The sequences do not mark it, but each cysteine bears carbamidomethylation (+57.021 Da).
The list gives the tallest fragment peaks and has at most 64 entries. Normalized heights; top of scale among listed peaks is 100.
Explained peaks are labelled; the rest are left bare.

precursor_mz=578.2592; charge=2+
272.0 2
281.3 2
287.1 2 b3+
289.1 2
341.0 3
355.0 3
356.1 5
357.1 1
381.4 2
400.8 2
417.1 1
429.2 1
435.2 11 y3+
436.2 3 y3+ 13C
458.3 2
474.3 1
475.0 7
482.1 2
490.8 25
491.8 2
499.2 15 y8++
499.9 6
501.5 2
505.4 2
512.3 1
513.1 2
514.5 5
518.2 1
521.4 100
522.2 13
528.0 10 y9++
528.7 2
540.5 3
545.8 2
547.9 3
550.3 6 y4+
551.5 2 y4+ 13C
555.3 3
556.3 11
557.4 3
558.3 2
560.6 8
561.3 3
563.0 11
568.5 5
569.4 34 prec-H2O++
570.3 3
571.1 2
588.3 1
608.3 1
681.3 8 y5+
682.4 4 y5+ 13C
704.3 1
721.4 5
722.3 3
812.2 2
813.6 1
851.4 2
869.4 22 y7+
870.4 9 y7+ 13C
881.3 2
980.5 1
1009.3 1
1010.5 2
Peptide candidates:
* TGQGMMDCKK - 99%
Modified residues: only the fixed ones | Precursor mass error: +13.5 ppm | Cleavages seen: 6 of 9 | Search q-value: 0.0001 | Measured neutral mass: 1154.504 Da

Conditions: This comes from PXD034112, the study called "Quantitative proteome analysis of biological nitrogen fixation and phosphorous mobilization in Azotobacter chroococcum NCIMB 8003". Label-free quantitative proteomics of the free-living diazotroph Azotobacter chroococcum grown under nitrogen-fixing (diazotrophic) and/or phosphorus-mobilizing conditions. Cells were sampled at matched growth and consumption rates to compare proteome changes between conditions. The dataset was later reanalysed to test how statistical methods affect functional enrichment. Sample details: organism: Azotobacter chroococcum; strain: NCIMB 8003; material: cells. Digestion was done with trypsin. Measured on Orbitrap Fusion (CID). The fragment scans are low resolution (about ±0.5 m/z).